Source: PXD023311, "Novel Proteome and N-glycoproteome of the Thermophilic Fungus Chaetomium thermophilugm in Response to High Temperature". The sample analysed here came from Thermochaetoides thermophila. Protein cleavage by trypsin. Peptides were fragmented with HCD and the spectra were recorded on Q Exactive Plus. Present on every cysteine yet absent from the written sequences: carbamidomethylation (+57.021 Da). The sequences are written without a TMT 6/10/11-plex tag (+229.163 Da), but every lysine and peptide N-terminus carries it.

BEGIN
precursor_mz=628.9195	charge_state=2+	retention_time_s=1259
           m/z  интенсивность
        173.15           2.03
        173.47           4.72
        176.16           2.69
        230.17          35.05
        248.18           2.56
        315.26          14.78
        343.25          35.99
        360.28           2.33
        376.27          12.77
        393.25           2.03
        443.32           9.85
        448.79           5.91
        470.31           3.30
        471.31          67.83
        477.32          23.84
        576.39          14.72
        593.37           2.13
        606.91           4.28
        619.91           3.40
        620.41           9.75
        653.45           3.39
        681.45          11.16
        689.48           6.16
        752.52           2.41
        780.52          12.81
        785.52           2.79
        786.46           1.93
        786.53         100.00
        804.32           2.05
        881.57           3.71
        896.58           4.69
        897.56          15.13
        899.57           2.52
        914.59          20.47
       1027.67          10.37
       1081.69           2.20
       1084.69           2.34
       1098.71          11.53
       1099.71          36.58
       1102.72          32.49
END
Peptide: LQPLVTK, 99%
Monoisotopic mass: 1255.8270 Da | Error: -2.0 ppm | Explained intensity: 76% | Bonds covered: 6 of 6 | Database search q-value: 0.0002 | From protein: MADS-box domain-containing protein (CTHT_0012860, G0S1A1) | Position in protein: 115-121 | Protein's organism: Chaetomium thermophilum | Residues the ladder does not order: none
Ion assignments: 230.17 [tag ion] | 315.26 [a1] | 343.25 [b1] | 376.27 [y1] | 443.32 [a2] | 448.79 [y6-H2O++] | 471.31 [b2] | 477.32 [y2] | 576.39 [y3] | 619.91 [prec-H2O++] | 620.41 [prec-NH3++] | 653.45 [a4] | 681.45 [b4] | 689.48 [y4] | 752.52 [a5] | 780.52 [b5] | 786.53 [y5] | 881.57 [b6] | 896.58 [y6-H2O] | 897.56 [y6-NH3] | 914.59 [y6]